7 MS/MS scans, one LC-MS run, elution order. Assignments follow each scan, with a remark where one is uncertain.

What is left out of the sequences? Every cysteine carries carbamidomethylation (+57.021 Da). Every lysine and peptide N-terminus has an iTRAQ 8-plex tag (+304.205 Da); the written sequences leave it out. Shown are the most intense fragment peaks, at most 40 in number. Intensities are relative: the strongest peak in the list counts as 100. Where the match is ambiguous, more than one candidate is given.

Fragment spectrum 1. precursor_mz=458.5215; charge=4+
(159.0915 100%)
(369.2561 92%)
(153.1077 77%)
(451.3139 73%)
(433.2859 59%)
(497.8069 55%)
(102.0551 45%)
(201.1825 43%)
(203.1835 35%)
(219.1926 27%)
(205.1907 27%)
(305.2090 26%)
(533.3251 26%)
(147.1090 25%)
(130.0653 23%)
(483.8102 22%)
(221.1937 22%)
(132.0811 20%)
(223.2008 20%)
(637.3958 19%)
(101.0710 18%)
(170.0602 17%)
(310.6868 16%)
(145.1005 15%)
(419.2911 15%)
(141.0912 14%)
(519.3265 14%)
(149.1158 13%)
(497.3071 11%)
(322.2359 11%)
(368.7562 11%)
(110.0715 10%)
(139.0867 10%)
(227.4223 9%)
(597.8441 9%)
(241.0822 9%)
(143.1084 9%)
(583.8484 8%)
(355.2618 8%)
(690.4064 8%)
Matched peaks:
451.3139 y1 +K
637.3958 y2 +W
369.2561 b1++ +K
433.2859 b2++ +Q
497.8069 b3++ +E
533.3251 b4++ +A
597.8441 b5++ +E
310.6868 y2-NH3++
101.0710 Q immonium
102.0551 E immonium
159.0915 W immonium
305.2090 whole tag
Top candidate: KQEAEWK
Match probability: 90%
Other candidates: none

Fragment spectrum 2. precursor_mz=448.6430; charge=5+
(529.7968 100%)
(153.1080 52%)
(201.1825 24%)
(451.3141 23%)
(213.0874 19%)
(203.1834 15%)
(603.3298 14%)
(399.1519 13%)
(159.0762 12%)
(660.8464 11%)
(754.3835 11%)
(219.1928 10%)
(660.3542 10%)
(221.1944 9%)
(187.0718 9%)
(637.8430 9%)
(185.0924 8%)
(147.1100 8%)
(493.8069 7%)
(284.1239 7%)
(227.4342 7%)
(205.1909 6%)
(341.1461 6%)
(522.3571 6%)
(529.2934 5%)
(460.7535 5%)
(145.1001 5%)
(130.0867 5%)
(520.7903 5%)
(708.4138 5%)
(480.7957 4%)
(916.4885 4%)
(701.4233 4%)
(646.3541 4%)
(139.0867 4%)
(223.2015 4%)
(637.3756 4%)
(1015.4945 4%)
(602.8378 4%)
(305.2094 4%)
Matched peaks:
451.3141 y1 +K
522.3571 y2 +A
637.3756 y3 +D
708.4138 y4 +A
460.7535 y6++ +PD
529.7968 b8++
603.3298 b9++ +F
660.3542 b10++ +N
701.4233 b4-NH3
520.7903 b8-H2O++
284.1239 int. PDA
341.1461 int. PAGD
399.1519 int. PDAD
305.2094 whole tag
Top candidate: GTVRPAGDFNPDADAK
Match probability: 90%
Other candidates: none

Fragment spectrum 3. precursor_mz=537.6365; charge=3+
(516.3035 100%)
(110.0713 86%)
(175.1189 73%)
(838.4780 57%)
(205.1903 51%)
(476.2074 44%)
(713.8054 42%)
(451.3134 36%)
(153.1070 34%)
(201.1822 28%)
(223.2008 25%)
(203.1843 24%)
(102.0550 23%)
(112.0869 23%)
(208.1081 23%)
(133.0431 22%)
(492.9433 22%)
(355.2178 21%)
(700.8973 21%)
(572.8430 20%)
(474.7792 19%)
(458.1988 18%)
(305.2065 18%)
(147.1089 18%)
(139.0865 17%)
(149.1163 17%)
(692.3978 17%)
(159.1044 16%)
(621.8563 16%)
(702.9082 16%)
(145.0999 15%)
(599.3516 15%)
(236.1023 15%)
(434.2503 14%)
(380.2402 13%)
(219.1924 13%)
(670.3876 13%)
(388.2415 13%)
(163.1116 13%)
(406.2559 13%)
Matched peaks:
175.1189 y1 +R
406.2559 b1 +T
355.2178 b3++ +FR
474.7792 b6++ +PAA
599.3516 y5-CH4SO
670.3876 y6-CH4SO
838.4780 y8-CH4SO
692.3978 b3-NH3
516.3035 prec-CH4SO+++
102.0550 E immonium
112.0869 R-NH3 immonium
Top candidate: TFRPAAM(ox)LVER
Match probability: 90%
Other candidates: none

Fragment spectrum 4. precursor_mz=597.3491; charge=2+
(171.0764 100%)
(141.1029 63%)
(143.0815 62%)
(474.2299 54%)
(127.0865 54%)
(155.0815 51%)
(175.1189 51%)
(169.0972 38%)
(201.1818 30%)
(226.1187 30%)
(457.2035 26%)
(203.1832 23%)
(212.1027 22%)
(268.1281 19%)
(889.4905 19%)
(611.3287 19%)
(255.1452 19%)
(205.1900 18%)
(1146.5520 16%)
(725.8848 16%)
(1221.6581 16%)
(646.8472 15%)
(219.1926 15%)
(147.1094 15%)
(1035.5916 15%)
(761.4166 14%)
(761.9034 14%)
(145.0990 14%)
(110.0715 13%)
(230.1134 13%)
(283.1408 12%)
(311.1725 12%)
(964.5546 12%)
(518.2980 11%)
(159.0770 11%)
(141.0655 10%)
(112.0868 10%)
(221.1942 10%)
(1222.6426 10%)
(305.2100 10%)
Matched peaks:
175.1189 y1 +R
761.4166 y7
255.1452 y2-NH3
112.0868 R-NH3 immonium
305.2100 whole tag
Top candidate: QLAAFSPR
Match probability: 70%
Other candidates: QSRTLER (confidence 5%)
The evidence is split between these peptides.

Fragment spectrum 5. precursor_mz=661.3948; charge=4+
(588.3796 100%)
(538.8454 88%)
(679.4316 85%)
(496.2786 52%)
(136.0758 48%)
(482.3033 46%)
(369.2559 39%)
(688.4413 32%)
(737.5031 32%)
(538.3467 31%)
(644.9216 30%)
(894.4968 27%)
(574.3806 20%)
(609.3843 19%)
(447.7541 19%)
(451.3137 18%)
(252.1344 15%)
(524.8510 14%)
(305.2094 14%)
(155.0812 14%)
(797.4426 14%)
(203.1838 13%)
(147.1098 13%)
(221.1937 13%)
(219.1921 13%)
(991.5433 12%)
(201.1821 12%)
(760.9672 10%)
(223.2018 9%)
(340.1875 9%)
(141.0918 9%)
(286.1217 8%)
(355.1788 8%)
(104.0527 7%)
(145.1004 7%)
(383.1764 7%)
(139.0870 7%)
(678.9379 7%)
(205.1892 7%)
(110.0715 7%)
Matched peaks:
451.3137 y1 +K
538.3467 y2 +S
609.3843 y3 +A
797.4426 y5 +GM
894.4968 y6 +P
447.7541 y6++
991.5433 y7 +P
496.2786 y7++
737.5031 b1 +K
369.2559 b1++
482.3033 b3++ +PE
538.8454 b4++ +L
588.3796 b5++ +V
644.9216 b6++ +I
688.4413 b7++ +S
679.4316 b7-H2O++
760.9672 b8-H2O++
155.0812 int. PG
252.1344 int. PPG
286.1217 int. PGM
104.0527 M immonium
136.0758 Y immonium
305.2094 whole tag
Top candidate: KPELVISYLPPGMASK
Match probability: 99%
Other candidates: none

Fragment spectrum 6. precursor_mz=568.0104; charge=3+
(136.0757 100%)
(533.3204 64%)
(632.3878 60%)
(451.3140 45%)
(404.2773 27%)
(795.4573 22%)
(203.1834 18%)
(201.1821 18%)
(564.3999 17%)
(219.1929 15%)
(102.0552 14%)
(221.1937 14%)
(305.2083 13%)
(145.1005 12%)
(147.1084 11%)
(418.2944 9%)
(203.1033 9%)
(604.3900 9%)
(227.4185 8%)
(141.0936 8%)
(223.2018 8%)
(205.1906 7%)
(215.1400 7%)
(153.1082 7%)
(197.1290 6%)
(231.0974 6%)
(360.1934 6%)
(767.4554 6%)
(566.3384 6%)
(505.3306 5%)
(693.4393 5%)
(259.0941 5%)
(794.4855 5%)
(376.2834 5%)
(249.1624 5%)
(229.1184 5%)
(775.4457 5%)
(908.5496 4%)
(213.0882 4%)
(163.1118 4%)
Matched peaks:
451.3140 y1 +K
564.3999 y2 +L
693.4393 y3 +E
794.4855 y4 +T
404.2773 b1 +V
533.3204 b2 +E
632.3878 b3 +V
795.4573 b4 +Y
376.2834 a1
505.3306 a2
604.3900 a3
767.4554 a4
203.1033 int. TE-CO
229.1184 int. EV
231.0974 int. TE
102.0552 E immonium
136.0757 Y immonium
305.2083 whole tag
Top candidate: VEVYLTELK
Match probability: 99%
Other candidates: none

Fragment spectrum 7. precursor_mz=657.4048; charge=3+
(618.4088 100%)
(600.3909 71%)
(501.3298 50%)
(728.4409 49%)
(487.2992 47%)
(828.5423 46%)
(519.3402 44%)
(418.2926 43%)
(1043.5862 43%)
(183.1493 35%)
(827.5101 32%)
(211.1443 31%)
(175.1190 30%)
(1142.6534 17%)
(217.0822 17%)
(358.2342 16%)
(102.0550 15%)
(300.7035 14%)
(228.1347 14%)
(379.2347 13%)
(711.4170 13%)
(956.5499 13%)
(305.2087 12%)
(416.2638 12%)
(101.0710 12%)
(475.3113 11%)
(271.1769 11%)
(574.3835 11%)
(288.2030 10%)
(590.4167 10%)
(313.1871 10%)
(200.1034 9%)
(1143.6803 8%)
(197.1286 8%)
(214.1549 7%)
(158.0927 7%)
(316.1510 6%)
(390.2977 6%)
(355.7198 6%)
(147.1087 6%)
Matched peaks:
175.1190 y1 +R
288.2030 y2 +L
416.2638 y3 +Q
487.2992 y4 +A
600.3909 y5 +I
728.4409 y6 +Q
827.5101 y7 +V
956.5499 y8 +E
1043.5862 y9 +S
1142.6534 y10 +V
418.2926 b1 +I
519.3402 b2 +T
618.4088 b3 +V
828.5423 b5 +PL
1143.6803 b8 +VSE
158.0927 y1-NH3
271.1769 y2-NH3
711.4170 y6-NH3
501.3298 b2-H2O
390.2977 a1
590.4167 a3
183.1493 int. PL-CO
197.1286 int. VP
200.1034 int. AQ
211.1443 int. PL
217.0822 int. SE
228.1347 int. VQ
313.1871 int. QIA
316.1510 int. VSE
101.0710 Q immonium
102.0550 E immonium
Top candidate: ITVPLVSEVQIAQLR
Match probability: 99%
Other candidates: none

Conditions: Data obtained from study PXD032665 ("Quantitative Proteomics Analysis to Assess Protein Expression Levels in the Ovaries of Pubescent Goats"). The sample was taken from Capra hircus. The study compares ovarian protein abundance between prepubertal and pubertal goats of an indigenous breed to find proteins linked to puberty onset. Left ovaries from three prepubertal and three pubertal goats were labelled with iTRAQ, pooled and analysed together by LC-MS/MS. The sample: strain: Anhui white goat; material: ovary; itraq mix: prepubertal and pubertal ovaries. The proteins underwent trypsin digestion. MS used: Q Exactive HF.